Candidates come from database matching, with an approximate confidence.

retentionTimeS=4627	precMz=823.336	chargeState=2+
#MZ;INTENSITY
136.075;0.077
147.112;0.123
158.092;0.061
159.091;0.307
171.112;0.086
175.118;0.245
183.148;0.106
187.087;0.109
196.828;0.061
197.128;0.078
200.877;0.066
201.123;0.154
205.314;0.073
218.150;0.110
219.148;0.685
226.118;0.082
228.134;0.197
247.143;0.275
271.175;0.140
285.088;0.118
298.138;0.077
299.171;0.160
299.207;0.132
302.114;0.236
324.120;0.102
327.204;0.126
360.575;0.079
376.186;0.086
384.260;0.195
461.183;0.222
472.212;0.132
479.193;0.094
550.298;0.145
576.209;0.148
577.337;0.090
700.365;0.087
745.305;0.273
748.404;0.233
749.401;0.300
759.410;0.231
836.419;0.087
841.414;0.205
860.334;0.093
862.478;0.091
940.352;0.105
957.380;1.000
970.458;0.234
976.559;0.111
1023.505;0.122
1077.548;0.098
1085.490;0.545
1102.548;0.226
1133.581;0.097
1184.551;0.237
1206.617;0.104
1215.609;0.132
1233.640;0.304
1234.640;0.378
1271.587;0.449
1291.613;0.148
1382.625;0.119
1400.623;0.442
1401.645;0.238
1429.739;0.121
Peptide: (pyro)-QYWDIPDGTDC(cam)HR (very strong, 99%)
Modified residues: cyclisation to pyroglutamate on the N-terminus and carbamidomethylation on C11; Intensity explained: 23%; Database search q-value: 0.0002; Precursor neutral mass: 1644.657 Da; Residues the ladder does not order: Q1-W3, G8-D10, C11-H12
What each peak is:
136.075: imm(Y)
158.092: y1-17
159.091: imm(W)
175.118: y1
461.183: b3
472.212: y3
479.193: y8^2
576.209: b4
745.305: y6
860.334: y7
940.352: y8-17
957.380: y8
Likely also present: FVESVDEYQFVER (2+, m/z 823.89): b2 247.143, b3 376.186, y4 550.298, y7 970.458, y8 1085.490, y10 1271.587

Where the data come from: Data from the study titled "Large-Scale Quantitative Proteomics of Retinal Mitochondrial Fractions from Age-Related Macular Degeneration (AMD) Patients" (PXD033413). The analysed material came from Homo sapiens. The sample: material: retinal pigment epithelium, organelle-enriched fraction; clinical group: early AMD (Minnesota Grading System stage 2). Enzyme: trypsin. The instrument was Orbitrap Fusion Lumos.